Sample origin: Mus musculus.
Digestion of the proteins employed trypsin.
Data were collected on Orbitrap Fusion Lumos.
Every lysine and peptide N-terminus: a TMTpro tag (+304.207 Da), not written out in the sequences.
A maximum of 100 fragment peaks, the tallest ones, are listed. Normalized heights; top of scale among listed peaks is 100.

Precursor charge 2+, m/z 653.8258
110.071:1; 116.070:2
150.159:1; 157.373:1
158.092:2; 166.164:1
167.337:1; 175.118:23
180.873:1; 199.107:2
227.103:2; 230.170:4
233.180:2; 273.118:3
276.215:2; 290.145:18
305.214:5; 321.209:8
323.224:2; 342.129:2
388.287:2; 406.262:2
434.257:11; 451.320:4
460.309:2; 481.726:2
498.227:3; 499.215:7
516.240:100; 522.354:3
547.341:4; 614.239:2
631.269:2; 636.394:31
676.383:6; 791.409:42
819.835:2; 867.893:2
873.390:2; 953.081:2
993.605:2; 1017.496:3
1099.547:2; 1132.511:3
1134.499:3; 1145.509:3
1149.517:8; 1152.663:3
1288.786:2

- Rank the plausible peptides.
  1. EIEDPEDR - secure

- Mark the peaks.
    175.118 y1
  290.145 y2
  516.240 y4
  631.269 y5
  873.390 y7
  434.257 b1
  547.341 b2
  676.383 b3
  791.409 b4
  1017.496 b6
  158.092 y1-NH3
  273.118 y2-NH3
  498.227 y4-H2O
  499.215 y4-NH3
  614.239 y5-NH3
  406.262 a1
  199.107 internal-PE-CO
  227.103 internal-PE
  342.129 internal-EDP
  305.214 tag ion

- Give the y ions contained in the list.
  y1, y2, y4, y5 and y7.

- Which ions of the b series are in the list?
  b1, b2, b3, b4 and b6.